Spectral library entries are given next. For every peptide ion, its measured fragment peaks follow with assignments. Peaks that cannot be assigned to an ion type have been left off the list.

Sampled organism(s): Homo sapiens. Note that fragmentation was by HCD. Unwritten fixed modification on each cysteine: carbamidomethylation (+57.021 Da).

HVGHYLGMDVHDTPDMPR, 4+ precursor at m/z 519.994
[110.073:5112] [H immonium]
[136.078:10000] [Y immonium]
[175.121:1236] [y1]
[209.142:1232] [a2]
[216.114:588] [b4^2]
[237.138:2225] [b2]
[249.163:3376] [int(YL-CO)]
[253.095:781] [int(HD)]
[255.148:753] [y2-NH3]
[272.175:855] [y2]
[276.149:460] [b3-H2O]
[277.158:841] [int(YL)]
[294.160:799] [b3]
[297.647:1382] [b5^2]
[304.100:1010] [int(GMD)]
[354.189:503] [b6^2]
[358.155:511] [int(GHY)]
[382.700:544] [b7^2]
[403.220:4331] [y3]
[431.221:5332] [b4]
[484.723:965] [y8^2]
[505.735:1372] [b9^2]
[518.246:768] [y4]
[534.259:591] [y9^2]
[566.291:498] [a5]
[594.286:1882] [b5]
[615.300:4133] [y5]
[685.803:1144] [y12^2]
[716.349:3069] [y6]
[742.350:495] [y13^2]
[831.377:3062] [y7]
[968.439:1454] [y8]
[1010.465:582] [b9]
Conf.: 0.99